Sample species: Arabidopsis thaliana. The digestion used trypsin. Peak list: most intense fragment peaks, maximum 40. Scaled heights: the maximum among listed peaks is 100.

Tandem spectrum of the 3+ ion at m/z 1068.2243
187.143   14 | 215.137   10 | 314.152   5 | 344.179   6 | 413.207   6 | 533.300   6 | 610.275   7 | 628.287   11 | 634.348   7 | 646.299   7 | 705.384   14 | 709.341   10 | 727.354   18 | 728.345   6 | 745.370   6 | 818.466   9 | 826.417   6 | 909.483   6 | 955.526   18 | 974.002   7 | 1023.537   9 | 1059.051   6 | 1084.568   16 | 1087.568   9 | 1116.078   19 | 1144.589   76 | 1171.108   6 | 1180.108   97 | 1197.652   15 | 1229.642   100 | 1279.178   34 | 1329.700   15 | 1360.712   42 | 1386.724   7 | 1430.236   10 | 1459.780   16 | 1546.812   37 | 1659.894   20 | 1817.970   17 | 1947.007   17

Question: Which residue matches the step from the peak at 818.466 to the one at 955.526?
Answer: Peak-to-peak difference 137.060; matches histidine (H), residue mass 137.059.

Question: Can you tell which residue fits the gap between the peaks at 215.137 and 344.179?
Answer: Observed 129.042, residue mass 129.043, matched to glutamate (E).

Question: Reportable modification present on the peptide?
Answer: No reportable modification.

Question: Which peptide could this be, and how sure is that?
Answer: TLESNTVVAGGGAVESALSVYLEHLATTLGSR, probability 0.99

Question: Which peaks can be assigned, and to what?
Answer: 187.143 a2, 215.137 b2, 344.179 b3, 533.300 y5, 628.287 b6-H2O, 634.348 y6, 646.299 b6, 705.384 y7, 727.354 b7-H2O, 728.345 b7-NH3, 745.370 b7, 818.466 y8, 826.417 b8-H2O, 909.483 y17^2, 955.526 y9, 974.002 y18^2, 1023.537 y19^2, 1059.051 y20^2, 1084.568 y10, 1087.568 y21^2, 1116.078 y22^2, 1144.589 y23^2, 1171.108 y24-H2O^2, 1180.108 y24^2, 1197.652 y11, 1229.642 y25^2, 1279.178 y26^2, 1329.700 y27^2, 1360.712 y12, 1386.724 y28^2, 1430.236 y29^2, 1459.780 y13, 1546.812 y14, 1659.894 y15, 1817.970 y17, 1947.007 y18

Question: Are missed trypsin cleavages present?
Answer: None present.

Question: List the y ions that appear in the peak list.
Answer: y5, y6, y7, y8, y9, y10, y11, y12, y13, y14, y15, y17, y18, y19, y20, y21, y22, y23, y24, y25, y26, y27, y28 and y29.